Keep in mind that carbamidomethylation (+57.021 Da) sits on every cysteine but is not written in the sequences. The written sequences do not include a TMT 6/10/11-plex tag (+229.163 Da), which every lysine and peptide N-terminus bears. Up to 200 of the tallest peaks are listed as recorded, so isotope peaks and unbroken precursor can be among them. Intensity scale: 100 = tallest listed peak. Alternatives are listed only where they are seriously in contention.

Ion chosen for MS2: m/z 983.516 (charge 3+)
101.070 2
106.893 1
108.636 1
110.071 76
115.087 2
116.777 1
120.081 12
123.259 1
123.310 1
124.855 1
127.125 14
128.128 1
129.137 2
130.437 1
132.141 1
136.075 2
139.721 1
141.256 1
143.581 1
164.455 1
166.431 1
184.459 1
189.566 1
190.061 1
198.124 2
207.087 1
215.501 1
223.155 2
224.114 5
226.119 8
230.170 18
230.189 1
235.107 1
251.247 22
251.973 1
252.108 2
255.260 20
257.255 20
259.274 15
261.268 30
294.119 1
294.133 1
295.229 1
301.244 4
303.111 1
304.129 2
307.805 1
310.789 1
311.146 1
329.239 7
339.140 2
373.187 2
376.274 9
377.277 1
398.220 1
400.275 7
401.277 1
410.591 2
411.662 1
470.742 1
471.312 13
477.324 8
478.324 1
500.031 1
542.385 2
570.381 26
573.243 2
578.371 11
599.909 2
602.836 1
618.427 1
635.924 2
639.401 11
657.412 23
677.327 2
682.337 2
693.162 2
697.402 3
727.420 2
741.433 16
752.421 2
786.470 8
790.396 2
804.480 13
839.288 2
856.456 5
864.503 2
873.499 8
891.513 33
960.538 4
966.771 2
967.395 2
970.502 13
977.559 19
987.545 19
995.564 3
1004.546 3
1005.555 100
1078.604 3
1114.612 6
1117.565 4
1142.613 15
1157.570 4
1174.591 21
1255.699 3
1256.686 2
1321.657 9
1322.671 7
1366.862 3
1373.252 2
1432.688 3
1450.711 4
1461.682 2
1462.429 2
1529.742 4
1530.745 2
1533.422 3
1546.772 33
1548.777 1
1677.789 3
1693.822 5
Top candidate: VAAVSFSNHLFPQFGFNDYTTK - 0.99
Chemical formula: C133[13C]8H204N30[15N]2O37
Monoisotopic mass: 2947.5274 Da
Explained intensity: 74%
Backbone bonds with an ion: 20 of 21
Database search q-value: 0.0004
Precursor neutral mass: 2947.526 Da
Identified fragments:
y1 376.27
y2 477.32
y3 578.37
y4 741.43
y5 856.46
y6 970.50
y7 1117.57
y8 1174.59
y9 1321.66
y11 1546.77
b1 329.24
b2 400.28
b3 471.31
b4 570.38
b5 657.41
b6 804.48
b7 891.51
b8 1005.56
b9 1142.61
b10 1255.70
y8-NH3 1157.57
y10-NH3 1432.69
y11-NH3 1529.74
b5-H2O 639.40
b6-H2O 786.47
b7-H2O 873.50
b8-H2O 987.55
a1 301.24
a4 542.39
a8 977.56
a9 1114.61
int PQ-CO 198.12
int NH-CO 224.11
int PQ 226.12
int SF 235.11
int NH 252.11
int SNH 339.14
int FPQ 373.19
int HLF 398.22
Q immonium 101.07
H immonium 110.07
F immonium 120.08
Y immonium 136.08
cleaved tag 230.17
reporter ion 127.13
reporter ion 128.13
reporter ion 129.14
y1 iso1 377.28
b2 iso1 401.28
y2 iso1 478.32
y9 iso1 1322.67
y11-NH3 iso1 1530.75

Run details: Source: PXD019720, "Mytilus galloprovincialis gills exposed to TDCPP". The sample comes from Mytilus galloprovincialis. Experimental condition: run type: fraction series; material: gills; mixed conditions: control, solvent control (acetone) and TDCPP 10 µg/L at 7 and 28 days; extract: high pH reversed-phase peptide fraction; fraction: fraction 8. enzyme=trypsin. Instrument of acquisition: LTQ Orbitrap Elite.